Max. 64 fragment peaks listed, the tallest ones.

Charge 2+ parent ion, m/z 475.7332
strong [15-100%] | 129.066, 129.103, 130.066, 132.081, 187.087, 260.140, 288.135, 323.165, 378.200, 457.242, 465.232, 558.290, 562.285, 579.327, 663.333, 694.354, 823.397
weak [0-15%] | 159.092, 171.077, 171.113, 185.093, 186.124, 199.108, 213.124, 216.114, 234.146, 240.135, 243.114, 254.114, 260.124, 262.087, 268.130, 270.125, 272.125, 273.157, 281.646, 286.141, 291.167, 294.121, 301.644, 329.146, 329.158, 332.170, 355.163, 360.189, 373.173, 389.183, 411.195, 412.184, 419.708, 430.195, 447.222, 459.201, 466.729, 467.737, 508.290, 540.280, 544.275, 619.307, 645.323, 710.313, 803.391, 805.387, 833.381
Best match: TWTPSSGKS 99%
Modified residues: none; Molecular formula: C41H63N11O15; Explained intensity: 59%; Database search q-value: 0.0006; Order taken from the database: T1-W2, K8-S9
Ions assigned: 234.15 y2; 291.17 y3; 378.20 y4; 465.23 y5; 562.29 y6; 281.65 y6++; 663.33 y7; 332.17 y7++; 288.14 b2; 389.18 b3; 273.16 y3-H2O; 360.19 y4-H2O; 447.22 y5-H2O; 544.28 y6-H2O; 645.32 y7-H2O; 323.17 y7-H2O++; 270.13 b2-H2O; 260.14 a2; 466.73 precursor-H2O++; 171.11 int TP-CO; 185.09 int PS; 186.12 int GK; 199.11 int TP; 254.11 int PSS-H2O; 268.13 int TPS-H2O; 272.13 int PSS; 286.14 int TPS; 329.15 int PSSG; 373.17 int TPSS; 457.24 int PSSGK; 159.09 imm. W

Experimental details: Source organism: Homo sapiens. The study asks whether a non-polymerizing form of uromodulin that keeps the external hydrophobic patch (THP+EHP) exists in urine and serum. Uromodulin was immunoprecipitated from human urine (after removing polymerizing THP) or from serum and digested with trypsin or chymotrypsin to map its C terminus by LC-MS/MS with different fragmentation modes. Sample conditions: method: Orbitrap Fusion Lumos, chymotrypsin digest, EThcD. Enzyme used for proteolysis: chymotrypsin. Tandem mass spectra were obtained by HCD.